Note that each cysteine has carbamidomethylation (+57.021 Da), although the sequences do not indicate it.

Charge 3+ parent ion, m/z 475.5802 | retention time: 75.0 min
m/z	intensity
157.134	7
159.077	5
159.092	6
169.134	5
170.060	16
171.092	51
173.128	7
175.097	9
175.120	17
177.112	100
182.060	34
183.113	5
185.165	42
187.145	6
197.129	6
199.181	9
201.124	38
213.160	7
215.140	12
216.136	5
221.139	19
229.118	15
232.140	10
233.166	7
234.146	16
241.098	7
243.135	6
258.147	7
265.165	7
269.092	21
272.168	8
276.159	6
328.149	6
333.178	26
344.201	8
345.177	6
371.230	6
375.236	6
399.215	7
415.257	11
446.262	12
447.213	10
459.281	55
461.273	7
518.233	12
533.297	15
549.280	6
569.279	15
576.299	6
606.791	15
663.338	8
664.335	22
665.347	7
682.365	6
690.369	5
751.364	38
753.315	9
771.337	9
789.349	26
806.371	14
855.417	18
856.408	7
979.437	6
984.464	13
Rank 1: VIDLEGTVDVQSK with a sodium ion in place of a proton (+21.982 Da); the site is not settled
Confidence: 75%
Could also be: n/a
Observed mass: 1423.719 Da
What each peak is:
- a2, 185.165
- b2, 213.160
- y2-H2O, 216.136
- y2, 234.146
- y3-NH3, 345.177
- y4, 461.273
- y10++, 549.280
- y11++, 606.791
- y12++, 663.338
- y8, 855.417
- y9, 984.464

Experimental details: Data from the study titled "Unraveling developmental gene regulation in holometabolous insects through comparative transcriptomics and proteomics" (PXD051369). The sample material stems from Bombyx mori. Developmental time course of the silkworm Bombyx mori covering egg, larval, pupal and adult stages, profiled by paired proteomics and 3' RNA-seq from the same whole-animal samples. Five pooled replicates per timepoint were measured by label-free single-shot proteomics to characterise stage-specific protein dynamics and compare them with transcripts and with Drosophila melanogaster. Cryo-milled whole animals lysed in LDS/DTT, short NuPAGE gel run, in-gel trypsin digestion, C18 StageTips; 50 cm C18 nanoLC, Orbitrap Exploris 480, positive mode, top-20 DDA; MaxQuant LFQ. Recorded for this sample: material: whole animal; time: egg, freshly laid (white); stage: egg. The digestion used trypsin. Acquired on Orbitrap Exploris 480 with HCD.